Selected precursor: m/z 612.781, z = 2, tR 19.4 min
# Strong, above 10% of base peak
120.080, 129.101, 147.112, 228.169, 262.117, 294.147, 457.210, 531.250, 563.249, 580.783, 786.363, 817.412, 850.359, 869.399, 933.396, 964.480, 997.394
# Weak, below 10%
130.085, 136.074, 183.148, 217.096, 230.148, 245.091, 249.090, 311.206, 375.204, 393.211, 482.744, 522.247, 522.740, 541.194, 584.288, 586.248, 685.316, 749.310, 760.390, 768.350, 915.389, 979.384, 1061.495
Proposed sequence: VKM(ox)TYEYM(ox)K, secure
PTMs: oxidation on M3 and oxidation on M8 | Monoisotopic mass: 1223.5566 Da | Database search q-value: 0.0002 | Source protein: Peptidase family M14-like protein (Fjoh_2612, A5FGM7)
Assigned peaks:
129.101: y1-H2O
933.396: y7-CH4SO
997.394: y7
531.250: y8-CH4SO²⁺
228.169: b2
580.783: precursor-CH4SO²⁺
786.363: y6-CH4SO
850.359: y6
563.249: y8²⁺
457.210: y3
147.112: y1
294.147: y2
749.310: y5
1061.495: y8-CH4SO
311.206: b3-CH4SO
136.074: imm(Y)
393.211: y3-CH4SO
230.148: y2-CH4SO
768.350: b6
375.204: b3
979.384: y7-H2O
586.248: y4
685.316: y5-CH4SO
541.194: internal M(ox)TYE
130.085: y1-NH3

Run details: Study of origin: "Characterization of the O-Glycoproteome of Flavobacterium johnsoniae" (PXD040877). The biological source of the sample is Flavobacterium johnsoniae UW101. Protease: trypsin. Instrument used: Orbitrap Fusion Lumos.